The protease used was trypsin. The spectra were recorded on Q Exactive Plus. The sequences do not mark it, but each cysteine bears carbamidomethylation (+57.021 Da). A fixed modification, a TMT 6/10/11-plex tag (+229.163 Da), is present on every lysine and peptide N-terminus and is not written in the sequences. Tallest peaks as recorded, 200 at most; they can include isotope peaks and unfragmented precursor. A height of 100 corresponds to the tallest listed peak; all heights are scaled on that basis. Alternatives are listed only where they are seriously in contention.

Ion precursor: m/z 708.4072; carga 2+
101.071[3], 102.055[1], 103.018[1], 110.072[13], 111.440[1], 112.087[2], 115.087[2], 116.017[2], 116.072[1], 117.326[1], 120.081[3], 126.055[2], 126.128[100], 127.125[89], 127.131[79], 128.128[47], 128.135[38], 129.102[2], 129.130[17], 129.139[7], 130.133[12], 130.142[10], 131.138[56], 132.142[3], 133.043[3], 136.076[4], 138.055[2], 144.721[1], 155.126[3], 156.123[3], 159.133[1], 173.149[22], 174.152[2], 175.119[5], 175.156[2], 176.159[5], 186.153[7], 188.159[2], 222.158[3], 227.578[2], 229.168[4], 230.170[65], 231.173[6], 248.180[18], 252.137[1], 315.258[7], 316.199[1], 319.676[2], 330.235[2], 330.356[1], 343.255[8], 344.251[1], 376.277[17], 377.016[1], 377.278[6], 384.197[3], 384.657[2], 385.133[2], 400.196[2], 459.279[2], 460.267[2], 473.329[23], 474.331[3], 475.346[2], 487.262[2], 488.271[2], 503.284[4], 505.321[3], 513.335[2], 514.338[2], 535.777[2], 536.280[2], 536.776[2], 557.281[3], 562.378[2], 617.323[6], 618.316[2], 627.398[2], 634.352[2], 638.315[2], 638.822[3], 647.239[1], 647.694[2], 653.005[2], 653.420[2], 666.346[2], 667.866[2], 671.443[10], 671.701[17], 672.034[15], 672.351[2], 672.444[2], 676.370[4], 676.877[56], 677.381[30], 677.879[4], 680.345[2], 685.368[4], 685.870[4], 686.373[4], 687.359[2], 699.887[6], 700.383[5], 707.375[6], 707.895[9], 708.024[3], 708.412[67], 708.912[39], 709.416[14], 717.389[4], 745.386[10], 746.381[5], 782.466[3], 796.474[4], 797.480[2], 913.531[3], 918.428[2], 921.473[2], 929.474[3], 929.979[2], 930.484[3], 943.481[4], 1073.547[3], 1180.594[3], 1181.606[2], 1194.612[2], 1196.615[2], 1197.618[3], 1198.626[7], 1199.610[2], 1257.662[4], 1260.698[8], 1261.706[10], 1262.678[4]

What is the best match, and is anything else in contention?
#1 ICNQPTPK 98%

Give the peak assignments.
ion	m/z
immonium Q	101.07
reporter	126.13
reporter	127.13
reporter	127.13
reporter	128.13
reporter	128.14
reporter	129.13
reporter	129.14
reporter	130.13
reporter	130.14
reporter	131.14
reporter+i	132.14
immonium C(cam)	133.04
cleaved tag	230.17
cleaved tag+i	231.17
a1	315.26
b1	343.26
y1	376.28
y1+i	377.28
y2	473.33
y2+i	474.33
b2	503.28
b3	617.32
y4-18	653.42
prec-17(2+)	699.89
prec-17(2+)+i	700.38
a4	717.39
b4	745.39
y5-17	782.47
y6	913.53
b6	943.48
y7	1073.55

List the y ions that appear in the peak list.
y1, y2, y6 and y7.

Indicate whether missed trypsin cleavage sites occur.
No missed cleavages.

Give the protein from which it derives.
Complement factor properdin (A0A8C0T237), residues 187 to 194; number of other genes with the same peptide: 1.

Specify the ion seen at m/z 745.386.
The signal at m/z 745.386 corresponds to b4, namely the first 4 residues (ICNQ), charge 1+.